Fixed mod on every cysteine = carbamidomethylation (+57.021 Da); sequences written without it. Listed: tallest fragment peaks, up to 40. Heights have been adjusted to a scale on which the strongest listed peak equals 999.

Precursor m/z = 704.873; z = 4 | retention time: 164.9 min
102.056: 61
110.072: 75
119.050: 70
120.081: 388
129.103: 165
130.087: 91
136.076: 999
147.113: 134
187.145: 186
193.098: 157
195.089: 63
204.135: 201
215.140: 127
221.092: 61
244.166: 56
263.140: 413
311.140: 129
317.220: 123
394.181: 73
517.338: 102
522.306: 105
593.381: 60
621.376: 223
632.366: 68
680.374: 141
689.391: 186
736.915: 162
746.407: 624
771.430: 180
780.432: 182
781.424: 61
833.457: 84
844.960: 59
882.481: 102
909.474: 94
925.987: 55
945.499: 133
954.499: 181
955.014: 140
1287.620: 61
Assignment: TLIGHVPDQREIISFGSGYGGN(deam)SLLGK - almost certain
Elemental formula: C125H198N34O40
Protein: Phosphoenolpyruvate carboxykinase [GTP], mitochondrial (PCK2, Q16822)
Observed mass: 2815.463 Da
Stretches of unproven order: T1-L2, I3-H5, P7-D8, Q9-I12, F15-G16, S23-L24
Peak identities: {"102.056": "imm E", "110.072": "imm H", "120.081": "imm F", "129.103": "y1-H2O", "130.087": "y1-NH3", "136.076": "imm Y", "147.113": "y1", "187.145": "a2", "193.098": "int. GY-CO", "195.089": "int. GH", "204.135": "y2", "215.140": "b2", "221.092": "int. GY", "317.220": "y3", "517.338": "y5", "522.306": "b5", "593.381": "a6", "621.376": "b6", "632.366": "y6", "680.374": "b12++", "689.391": "y7", "736.915": "b13++", "746.407": "y8", "771.430": "b14-H2O++", "780.432": "b14++", "833.457": "b8", "844.960": "b15-H2O++", "882.481": "b16++", "909.474": "y9", "925.987": "b17++", "945.499": "b18-H2O++", "954.499": "b18++"}

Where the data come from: Sample: Homo sapiens. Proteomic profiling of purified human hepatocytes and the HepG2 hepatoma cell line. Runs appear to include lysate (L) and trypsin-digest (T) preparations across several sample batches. Conditions of this sample: method: Q Exactive, LC-MS/MS. Enzyme: trypsin. Method used for fragmentation: HCD.